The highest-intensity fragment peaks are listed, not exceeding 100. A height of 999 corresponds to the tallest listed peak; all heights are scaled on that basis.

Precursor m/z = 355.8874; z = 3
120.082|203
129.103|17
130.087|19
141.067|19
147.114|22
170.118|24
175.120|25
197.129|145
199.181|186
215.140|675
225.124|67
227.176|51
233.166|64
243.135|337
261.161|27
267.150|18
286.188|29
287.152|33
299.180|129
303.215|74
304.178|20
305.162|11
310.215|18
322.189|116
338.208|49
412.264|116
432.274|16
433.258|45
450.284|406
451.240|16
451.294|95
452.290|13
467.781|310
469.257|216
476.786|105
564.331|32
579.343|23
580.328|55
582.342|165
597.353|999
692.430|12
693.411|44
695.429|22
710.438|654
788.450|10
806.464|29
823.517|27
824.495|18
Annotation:
- 147.114: y1+ +K
- 303.215: y2+ +R
- 450.284: y3+ +F
- 597.353: y4+ +F
- 299.180: y4++
- 710.438: y5+ +L
- 823.517: y6+ +L
- 412.264: y6++
- 476.786: y7++ +E
- 243.135: b2+ +IE
- 129.103: y1-H2O+
- 130.087: y1-NH3+
- 286.188: y2-NH3+
- 432.274: y3-H2O+
- 433.258: y3-NH3+
- 579.343: y4-H2O+
- 580.328: y4-NH3+
- 693.411: y5-NH3+
- 467.781: y7-H2O++
- 225.124: b2-H2O+
- 338.208: b3-H2O+
- 451.294: b4-H2O+
- 215.140: a2+
- 199.181: int LL-CO
- 227.176: int LL
- 233.166: int LF-CO
- 261.161: int LF
- 304.178: int FR
- 564.331: int LFFR
- 120.082: imm F
Rank 1: IELLFFRK - 99%
Calculated monoisotopic mass: 1064.6383 Da; Precursor mass error: +2.0 ppm; Share of listed intensity explained: 84%; Source protein: Photoreceptor-specific nuclear receptor (NR2E3, Q9Y5X4); Position in protein: 386-393; Measured neutral mass: 1064.640 Da; Order not shown by the fragments: none

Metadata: The specimen is from Homo sapiens. Protein digestion was performed with trypsin. Fragmentation mode: HCD.